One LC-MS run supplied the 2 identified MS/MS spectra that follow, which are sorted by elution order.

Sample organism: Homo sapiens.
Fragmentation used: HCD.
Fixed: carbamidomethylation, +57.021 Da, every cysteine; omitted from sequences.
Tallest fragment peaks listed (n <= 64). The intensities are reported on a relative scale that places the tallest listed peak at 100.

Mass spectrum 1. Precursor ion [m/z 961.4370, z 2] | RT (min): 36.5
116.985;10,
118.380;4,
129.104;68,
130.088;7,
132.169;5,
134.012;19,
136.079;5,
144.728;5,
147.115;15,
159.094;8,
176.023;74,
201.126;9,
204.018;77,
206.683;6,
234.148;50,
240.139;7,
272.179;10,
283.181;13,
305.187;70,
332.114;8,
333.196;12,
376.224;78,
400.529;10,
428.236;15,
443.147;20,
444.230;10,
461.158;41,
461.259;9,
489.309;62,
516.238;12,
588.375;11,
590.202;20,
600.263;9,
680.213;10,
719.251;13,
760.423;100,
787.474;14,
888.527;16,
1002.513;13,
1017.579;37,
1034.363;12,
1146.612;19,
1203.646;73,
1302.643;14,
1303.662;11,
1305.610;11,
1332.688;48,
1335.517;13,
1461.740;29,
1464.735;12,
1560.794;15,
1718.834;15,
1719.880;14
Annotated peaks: 147.115: y1 +K; 234.148: y2 +S; 305.187: y3 +A; 376.224: y4 +A; 489.309: y5 +L; 588.375: y6 +V; 787.474: y8 +AQ; 888.527: y9 +T; 1017.579: y10 +E; 1146.612: y11 +E; 1203.646: y12 +G; 1332.688: y13 +E; 1461.740: y14 +E; 1718.834: y16 +KE; 129.104: y1-18; 130.088: y1-17; 516.238: KEEE internal
Match: (carb)-CKEEEGEETAQVLAASK
P(correct): 0.90
Next best: n/a

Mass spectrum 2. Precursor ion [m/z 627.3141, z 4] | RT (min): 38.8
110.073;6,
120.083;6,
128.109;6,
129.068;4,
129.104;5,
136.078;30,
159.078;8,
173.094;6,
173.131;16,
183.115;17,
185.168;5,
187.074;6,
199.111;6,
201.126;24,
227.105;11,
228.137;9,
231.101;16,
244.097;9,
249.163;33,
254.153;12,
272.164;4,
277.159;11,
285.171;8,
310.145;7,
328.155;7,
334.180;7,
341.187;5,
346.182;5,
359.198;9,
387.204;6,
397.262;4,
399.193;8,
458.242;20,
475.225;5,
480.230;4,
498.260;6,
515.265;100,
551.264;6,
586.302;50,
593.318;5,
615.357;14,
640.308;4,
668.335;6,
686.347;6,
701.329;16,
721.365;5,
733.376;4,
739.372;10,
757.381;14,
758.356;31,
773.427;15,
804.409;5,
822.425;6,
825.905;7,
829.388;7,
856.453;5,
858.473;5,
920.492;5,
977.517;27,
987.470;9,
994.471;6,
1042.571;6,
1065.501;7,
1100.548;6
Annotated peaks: 231.101: y2 +PD; 387.204: y3 +R; 458.242: y4 +A; 515.265: y5 +G; 586.302: y6 +A; 701.329: y7 +D; 758.356: y8 +G; 829.388: y9 +A; 987.470: y11 +GT; 1100.548: y12 +L; 475.225: y15^3 +GHE; 825.905: y18^2 +AGV; 201.126: b2 +VT; 272.164: b3 +A; 359.198: b4 +S; 686.347: b7 +PET; 757.381: b8 +A; 856.453: b9 +V; 183.115: b2-18; 254.153: b3-18; 341.187: b4-18; 668.335: b7-18; 739.372: b8-18; 173.131: a2; 129.068: AG internal; 159.078: AS internal; 173.094: TA internal; 187.074: DA internal; 199.111: PE-28 internal; 227.105: PE internal; 228.137: VAG internal; 244.097: AGD internal; 285.171: GAR internal; 310.145: PET-18 internal; 328.155: PET internal; 399.193: PETA internal; 498.260: PETAV internal; 110.073: immonium H
Match: VTASPETAVAGVGHELGTAGDAGARPD
P(correct): 0.99
Next best: n/a